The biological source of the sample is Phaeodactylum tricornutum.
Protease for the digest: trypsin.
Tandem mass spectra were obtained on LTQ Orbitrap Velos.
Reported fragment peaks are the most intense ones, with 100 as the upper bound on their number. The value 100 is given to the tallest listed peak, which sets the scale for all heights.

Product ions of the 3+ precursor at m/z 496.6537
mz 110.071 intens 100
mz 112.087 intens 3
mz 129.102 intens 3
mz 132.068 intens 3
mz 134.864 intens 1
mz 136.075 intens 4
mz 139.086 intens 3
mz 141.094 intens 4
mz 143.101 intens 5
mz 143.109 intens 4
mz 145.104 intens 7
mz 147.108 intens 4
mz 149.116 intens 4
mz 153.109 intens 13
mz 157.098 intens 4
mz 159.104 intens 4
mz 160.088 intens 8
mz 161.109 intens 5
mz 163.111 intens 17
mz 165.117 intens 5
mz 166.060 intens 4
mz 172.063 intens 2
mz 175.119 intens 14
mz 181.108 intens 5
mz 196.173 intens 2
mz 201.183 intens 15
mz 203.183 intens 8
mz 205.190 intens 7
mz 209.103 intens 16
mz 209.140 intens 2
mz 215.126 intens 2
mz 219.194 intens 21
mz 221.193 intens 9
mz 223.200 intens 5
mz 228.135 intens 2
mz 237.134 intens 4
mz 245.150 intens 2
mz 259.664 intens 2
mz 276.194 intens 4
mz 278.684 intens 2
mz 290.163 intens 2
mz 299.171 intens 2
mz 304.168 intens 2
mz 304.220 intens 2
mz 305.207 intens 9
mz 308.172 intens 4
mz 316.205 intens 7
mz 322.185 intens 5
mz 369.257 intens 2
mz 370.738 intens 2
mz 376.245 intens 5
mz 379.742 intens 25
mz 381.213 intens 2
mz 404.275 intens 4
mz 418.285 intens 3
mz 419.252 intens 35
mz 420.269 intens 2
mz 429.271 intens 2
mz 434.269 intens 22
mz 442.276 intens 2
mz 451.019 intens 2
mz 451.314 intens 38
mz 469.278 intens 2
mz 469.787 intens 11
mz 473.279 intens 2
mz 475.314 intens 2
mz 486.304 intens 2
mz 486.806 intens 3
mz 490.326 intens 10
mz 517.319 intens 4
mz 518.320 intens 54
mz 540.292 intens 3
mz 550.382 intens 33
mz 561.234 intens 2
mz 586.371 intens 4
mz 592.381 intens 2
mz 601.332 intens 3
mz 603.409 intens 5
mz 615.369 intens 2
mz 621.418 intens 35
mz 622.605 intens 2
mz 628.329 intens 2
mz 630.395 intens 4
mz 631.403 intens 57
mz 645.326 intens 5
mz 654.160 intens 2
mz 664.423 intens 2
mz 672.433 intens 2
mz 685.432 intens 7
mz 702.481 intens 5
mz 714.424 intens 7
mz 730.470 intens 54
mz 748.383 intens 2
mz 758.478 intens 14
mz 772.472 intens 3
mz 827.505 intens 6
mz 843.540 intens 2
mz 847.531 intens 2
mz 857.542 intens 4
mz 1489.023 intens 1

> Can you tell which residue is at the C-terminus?
The residue is lysine (K).

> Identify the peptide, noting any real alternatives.
(itraq8)-NVLVHAVK(itraq8) (confidence 99%)

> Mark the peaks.
451.31 y1; 550.38 y2; 621.42 y3; 758.48 y4; 379.74 y4++; 857.54 y5; 429.27 y5++; 419.25 b1; 518.32 b2; 631.40 b3; 730.47 b4; 434.27 b5++; 469.79 b6++; 490.33 a2; 603.41 a3; 181.11 internal-HA-CO; 209.10 internal-HA; 209.14 internal-VH-CO; 237.13 internal-VH; 308.17 internal-VHA; 110.07 immonium H

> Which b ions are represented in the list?
b1, b2, b3, b4, b5 and b6.